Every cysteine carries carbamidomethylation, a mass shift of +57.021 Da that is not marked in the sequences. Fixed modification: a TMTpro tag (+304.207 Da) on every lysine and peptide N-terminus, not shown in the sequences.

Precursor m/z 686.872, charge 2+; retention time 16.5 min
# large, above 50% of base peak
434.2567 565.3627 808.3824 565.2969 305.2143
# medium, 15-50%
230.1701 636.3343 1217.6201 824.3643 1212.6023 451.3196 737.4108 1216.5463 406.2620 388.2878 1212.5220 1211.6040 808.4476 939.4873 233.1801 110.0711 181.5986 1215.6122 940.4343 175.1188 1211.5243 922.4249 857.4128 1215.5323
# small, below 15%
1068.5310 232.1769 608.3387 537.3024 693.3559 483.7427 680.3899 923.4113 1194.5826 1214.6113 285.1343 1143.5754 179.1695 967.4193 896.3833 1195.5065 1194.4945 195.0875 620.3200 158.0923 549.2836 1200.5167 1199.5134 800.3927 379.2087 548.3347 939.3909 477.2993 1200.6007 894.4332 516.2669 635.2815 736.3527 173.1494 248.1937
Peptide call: EMAGDNK
How sure: confident
Monoisotopic mass: 1371.7313 Da; Share of listed intensity explained: 48%; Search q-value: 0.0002; Protein: Stress-70 protein, mitochondrial (Hspa9, P38647); Position in protein: 492-498; Taxon: Mus musculus; Observed mass: 1371.729 Da
Fragment annotation:
m/z 434.2567: b1
m/z 565.3627: y2
m/z 808.3824: b5
m/z 565.2969: b2
m/z 305.2143: cleaved tag
m/z 636.3343: b3
m/z 451.3196: y1
m/z 737.4108: y4
m/z 406.2620: a1
m/z 808.4476: y5
m/z 939.4873: y6
m/z 922.4249: b6
m/z 608.3387: a3
m/z 537.3024: a2
m/z 693.3559: b4
m/z 680.3899: y3
m/z 548.3347: y2-NH3
m/z 894.4332: a6

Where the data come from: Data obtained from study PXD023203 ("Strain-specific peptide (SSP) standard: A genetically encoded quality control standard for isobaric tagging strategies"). Organism of origin: Mus musculus. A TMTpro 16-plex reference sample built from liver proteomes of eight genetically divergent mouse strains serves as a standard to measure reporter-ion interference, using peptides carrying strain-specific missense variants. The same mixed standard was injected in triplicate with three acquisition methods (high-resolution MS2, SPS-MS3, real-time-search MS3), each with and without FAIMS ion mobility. Conditions of this sample: material: liver; mixed channels: liver from 8 mouse strains (129S1/SvImJ, A/J, C57BL/6J, CAST/EiJ, NOD/ShiLtJ, NZO/HlLtJ, PWK/PhJ, WSB/EiJ). Peptides were generated by digestion with trypsin. MS2 spectra: HCD, acquired on Orbitrap Eclipse.